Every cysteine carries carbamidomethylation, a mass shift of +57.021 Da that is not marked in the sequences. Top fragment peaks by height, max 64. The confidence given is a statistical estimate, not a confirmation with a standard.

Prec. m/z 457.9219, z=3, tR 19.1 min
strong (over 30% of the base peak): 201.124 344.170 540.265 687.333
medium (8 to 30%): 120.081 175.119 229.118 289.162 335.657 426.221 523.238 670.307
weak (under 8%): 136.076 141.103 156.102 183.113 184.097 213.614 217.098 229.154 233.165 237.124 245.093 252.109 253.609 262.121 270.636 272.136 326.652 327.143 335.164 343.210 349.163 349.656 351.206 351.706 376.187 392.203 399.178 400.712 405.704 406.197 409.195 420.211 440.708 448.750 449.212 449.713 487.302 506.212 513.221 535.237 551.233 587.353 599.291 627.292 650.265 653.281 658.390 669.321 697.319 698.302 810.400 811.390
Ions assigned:
175.119  y1 +R
587.353  y5
658.390  y6 +A
Candidate sequences: {"TAHHPAVAALEVR": 0.90}
Mods: none; Elemental formula: C60H98N20O17; Matched intensity: 2%; Measured neutral mass: 1370.744 Da; Residues the ladder does not order: T1-V7, A9-V12
Likely interfering peptide: DIFNHNR/2 at m/z 458.23, with b2 229.118, y2 289.162, b3 376.187, y3 426.221, y4 540.265, b5 627.292, y5 687.333

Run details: Biological source: Moorella thermoacetica ATCC 39073. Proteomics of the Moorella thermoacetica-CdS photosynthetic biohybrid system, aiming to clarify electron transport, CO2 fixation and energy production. Sample conditions: strain: ATCC 39073. Enzymatic digestion was performed using trypsin. The fragmentation method was HCD, and the measurements were made on Orbitrap Fusion Lumos.